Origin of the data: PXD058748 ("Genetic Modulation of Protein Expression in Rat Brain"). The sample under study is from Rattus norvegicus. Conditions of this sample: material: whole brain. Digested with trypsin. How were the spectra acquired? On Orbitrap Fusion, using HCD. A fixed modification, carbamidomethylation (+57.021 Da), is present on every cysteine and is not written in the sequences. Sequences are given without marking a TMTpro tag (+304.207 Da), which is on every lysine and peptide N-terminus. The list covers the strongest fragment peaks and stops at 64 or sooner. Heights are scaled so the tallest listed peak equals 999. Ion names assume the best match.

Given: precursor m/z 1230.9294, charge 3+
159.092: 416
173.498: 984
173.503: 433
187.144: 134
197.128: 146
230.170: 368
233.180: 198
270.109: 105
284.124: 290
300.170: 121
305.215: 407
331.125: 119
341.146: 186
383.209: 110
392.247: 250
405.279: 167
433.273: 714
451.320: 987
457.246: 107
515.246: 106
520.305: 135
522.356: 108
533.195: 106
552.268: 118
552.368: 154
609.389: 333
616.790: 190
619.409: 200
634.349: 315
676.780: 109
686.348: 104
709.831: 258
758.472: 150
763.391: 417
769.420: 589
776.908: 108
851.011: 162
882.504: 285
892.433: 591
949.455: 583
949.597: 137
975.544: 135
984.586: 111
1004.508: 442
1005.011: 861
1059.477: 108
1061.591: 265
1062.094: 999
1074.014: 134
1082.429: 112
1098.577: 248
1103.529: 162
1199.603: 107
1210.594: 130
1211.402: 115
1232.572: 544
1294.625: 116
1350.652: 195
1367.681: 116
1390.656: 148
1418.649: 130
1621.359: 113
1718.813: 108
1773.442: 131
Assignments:
y1 451.320
y2 552.368
y3 609.389
y4 769.420
y5 882.504
y7 1098.577
y20^2 1294.625
b1 433.273
b2 520.305
b3 634.349
b4 763.391
b5 892.433
b6 949.455
b8 1103.529
b9 1232.572
b10 1418.649
y10-CH4SO 1367.681
a1 405.279
a10 1390.656
internal-EGP 284.124
internal-WL 300.170
internal-SNE 331.125
internal-EGPG 341.146
immonium W 159.092
whole tag 305.215
Interpretation: QSNEEGPGEWLTLDSQAIM(+15.99)ADSEICGTK (prob. 99%)
Mods: oxidation on M19; Mass error: -0.6 ppm; Intensity explained: 49%; Bonds covered: 15 of 27; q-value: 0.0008; Protein: Protein unc-13 homolog A (Unc13a, Q62768); Taxon: Rattus norvegicus